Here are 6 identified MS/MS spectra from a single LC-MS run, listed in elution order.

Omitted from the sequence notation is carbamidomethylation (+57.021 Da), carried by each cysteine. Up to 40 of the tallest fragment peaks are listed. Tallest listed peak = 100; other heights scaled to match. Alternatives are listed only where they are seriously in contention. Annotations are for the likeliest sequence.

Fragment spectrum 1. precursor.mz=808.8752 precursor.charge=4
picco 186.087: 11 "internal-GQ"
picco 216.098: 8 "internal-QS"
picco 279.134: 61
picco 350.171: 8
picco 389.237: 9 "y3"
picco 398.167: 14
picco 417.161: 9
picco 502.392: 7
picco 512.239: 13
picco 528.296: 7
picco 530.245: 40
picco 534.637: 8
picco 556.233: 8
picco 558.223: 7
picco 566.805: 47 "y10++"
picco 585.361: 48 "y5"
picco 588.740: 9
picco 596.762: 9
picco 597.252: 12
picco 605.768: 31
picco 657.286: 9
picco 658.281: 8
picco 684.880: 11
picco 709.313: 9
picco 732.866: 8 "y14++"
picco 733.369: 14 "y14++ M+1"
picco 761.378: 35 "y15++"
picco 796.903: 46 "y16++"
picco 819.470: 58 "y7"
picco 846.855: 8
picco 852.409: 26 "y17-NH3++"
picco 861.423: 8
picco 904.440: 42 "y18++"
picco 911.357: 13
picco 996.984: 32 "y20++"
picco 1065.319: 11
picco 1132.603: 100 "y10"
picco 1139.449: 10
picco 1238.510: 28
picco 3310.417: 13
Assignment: [+42.0106]-SGFGHNGVDGNGVGQSQAGSGSTPSEPHPVLEK (good, 90%)

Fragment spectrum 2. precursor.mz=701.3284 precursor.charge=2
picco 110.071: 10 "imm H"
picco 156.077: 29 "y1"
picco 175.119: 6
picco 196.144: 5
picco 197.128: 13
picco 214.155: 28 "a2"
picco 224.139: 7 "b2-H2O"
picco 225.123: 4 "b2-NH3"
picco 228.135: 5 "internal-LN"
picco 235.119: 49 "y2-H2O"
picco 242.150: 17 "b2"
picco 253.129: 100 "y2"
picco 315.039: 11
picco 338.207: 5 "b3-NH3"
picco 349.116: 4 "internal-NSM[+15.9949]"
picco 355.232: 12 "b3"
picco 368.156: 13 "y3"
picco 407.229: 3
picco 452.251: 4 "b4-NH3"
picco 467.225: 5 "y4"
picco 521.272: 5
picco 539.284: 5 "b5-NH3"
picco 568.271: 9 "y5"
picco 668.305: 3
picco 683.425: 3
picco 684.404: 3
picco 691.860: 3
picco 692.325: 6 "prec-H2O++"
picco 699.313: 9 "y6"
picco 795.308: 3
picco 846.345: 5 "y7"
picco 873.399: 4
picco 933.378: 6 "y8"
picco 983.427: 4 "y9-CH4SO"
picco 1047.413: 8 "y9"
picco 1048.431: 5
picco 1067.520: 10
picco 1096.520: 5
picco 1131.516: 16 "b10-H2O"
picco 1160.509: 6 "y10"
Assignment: QLLNSM[+15.9949]MTVDPH (good, 95%)

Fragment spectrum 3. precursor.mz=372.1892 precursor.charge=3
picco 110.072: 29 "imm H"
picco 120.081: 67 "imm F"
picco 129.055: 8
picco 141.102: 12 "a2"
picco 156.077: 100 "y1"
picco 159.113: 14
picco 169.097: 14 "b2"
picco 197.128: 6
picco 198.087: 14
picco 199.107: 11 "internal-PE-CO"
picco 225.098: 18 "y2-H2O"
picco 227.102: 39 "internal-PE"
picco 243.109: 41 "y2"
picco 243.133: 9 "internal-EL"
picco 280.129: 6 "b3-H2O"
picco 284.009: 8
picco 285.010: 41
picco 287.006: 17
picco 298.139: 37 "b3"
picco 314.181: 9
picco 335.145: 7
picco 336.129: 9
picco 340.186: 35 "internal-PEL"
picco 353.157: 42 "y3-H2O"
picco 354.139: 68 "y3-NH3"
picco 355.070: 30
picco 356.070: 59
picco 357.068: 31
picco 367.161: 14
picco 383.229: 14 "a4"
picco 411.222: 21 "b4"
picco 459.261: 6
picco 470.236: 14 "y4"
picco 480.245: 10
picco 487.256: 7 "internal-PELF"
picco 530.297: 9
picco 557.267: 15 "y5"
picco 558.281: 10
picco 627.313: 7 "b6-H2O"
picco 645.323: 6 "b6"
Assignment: APELFSVQSH (firm, 99%)

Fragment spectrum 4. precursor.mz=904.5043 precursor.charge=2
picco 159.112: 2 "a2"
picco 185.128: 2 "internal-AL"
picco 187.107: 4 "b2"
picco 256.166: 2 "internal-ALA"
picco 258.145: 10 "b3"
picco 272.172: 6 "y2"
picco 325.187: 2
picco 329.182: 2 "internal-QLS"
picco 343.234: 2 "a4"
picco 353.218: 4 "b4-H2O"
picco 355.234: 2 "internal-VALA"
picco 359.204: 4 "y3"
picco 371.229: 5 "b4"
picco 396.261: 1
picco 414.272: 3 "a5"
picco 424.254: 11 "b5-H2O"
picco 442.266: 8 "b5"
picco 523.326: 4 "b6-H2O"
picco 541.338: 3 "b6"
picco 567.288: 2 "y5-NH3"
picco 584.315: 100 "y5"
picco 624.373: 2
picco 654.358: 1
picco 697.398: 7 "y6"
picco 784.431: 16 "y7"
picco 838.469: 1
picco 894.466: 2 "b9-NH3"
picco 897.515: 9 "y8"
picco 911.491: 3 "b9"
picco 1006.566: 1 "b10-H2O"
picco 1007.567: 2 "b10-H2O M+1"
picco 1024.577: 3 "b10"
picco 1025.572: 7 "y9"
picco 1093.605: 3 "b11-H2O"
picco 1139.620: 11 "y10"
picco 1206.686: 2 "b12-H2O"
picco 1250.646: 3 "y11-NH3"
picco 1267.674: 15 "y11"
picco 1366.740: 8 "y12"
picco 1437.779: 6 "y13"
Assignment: SVALAVQNQLSIPQSPR (firm, 99%)

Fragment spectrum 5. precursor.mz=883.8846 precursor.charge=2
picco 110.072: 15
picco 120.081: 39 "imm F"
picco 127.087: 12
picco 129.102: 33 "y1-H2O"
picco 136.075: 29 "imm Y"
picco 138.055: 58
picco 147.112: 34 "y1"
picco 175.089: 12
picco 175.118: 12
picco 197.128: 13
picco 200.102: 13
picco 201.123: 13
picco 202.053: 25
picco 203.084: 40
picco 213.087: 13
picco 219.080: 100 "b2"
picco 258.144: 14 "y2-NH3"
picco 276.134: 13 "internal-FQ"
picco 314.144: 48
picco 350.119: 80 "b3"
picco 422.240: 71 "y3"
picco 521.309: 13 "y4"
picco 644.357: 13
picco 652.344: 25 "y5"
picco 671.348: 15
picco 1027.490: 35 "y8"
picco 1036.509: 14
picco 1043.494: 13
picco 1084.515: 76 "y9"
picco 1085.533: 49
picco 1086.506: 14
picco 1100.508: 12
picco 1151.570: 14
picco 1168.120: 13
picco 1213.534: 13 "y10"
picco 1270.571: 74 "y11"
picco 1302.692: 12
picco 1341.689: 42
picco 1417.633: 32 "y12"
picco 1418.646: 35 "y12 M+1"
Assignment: AM[+15.9949]MFGEGPYDMVFQK (good, 90%) / AMM[+15.9949]FGEGPYDMVFQK (speculative, 10%)
Localization is not certain.

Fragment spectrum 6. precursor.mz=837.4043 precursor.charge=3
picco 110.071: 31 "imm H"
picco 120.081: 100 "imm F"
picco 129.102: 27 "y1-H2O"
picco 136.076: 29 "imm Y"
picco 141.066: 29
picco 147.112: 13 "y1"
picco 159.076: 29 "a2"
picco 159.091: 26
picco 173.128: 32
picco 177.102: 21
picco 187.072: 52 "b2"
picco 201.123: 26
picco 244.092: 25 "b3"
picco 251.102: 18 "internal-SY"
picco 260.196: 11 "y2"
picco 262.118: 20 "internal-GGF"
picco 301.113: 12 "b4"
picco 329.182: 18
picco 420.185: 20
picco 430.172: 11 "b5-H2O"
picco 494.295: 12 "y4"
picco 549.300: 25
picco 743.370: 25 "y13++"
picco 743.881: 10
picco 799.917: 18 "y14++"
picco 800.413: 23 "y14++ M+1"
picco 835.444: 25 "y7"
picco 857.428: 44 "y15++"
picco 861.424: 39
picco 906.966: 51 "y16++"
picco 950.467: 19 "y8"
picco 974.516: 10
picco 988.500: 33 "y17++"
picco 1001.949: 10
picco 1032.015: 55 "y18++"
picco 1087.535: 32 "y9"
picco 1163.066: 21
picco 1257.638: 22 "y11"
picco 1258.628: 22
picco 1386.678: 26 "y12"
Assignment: GEGGFSYVDLVEGLHDGHFYALK (firm, 99%)

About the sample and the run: The sample material stems from Homo sapiens. The method of fragmentation was HCD.